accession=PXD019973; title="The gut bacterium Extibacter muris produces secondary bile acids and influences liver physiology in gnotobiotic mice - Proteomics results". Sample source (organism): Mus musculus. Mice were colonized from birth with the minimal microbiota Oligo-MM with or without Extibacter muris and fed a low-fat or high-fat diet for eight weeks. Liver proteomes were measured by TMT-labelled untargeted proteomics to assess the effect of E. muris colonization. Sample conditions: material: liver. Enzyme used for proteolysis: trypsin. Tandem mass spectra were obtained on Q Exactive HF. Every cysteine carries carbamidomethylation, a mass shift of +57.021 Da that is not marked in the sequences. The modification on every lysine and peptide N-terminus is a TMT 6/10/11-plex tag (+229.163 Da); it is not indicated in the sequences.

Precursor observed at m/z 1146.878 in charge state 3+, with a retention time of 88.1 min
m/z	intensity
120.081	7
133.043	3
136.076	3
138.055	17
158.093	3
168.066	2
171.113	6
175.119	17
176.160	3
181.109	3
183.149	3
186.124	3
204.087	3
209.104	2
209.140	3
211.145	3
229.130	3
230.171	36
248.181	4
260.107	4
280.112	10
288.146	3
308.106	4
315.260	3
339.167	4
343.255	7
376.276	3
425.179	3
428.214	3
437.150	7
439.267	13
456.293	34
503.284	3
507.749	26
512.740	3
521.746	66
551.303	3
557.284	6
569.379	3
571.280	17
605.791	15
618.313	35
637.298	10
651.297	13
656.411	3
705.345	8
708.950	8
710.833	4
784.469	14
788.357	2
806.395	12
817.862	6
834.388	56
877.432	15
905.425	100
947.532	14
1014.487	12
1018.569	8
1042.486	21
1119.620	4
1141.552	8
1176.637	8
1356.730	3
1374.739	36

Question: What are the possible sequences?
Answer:
1. LCDSEAHVCFEGLDSDPTGTAYGASIPLAR (0.99)

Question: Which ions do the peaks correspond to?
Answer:
b6	905.43
b7++	521.75
b5	834.39
cleaved tag	230.17
y14	1374.74
b3	618.31
y4	456.29
b7	1042.49
y1	175.12
b8++	571.28
a6	877.43
y8	784.47
y9	947.53
y4-NH3	439.27
b9++	651.30
a7	1014.49
a5	806.40
internal-CF-CO	280.11
y10	1018.57
b4	705.35
y12	1176.64
b8	1141.55
internal-CFE	437.15
imm. F	120.08
b1	343.26
internal-GL	171.11
b12++	817.86
internal-CF	308.11
internal-VC	260.11
y11	1119.62
b7-H2O++	512.74
imm. C(cam)	133.04
y14-H2O	1356.73
y2-NH3	229.13
internal-AH-CO	181.11
b2	503.28
imm. Y	136.08
y6	656.41
a1	315.26
internal-IP-CO	183.15
y1-NH3	158.09
internal-IP	211.15
y5	569.38
y11-H2O++	551.30
internal-SEAH	425.18
internal-PTGTA	428.21
internal-AH	209.10

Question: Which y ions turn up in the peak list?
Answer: y1, y4, y5, y6, y8, y9, y10, y11, y12 and y14.

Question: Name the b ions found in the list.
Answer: b1, b2, b3, b4, b5, b6, b7, b8, b9 and b12.

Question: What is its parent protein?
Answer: Sulfite oxidase, mitochondrial (Suox, Q8R086), residues 310 to 339.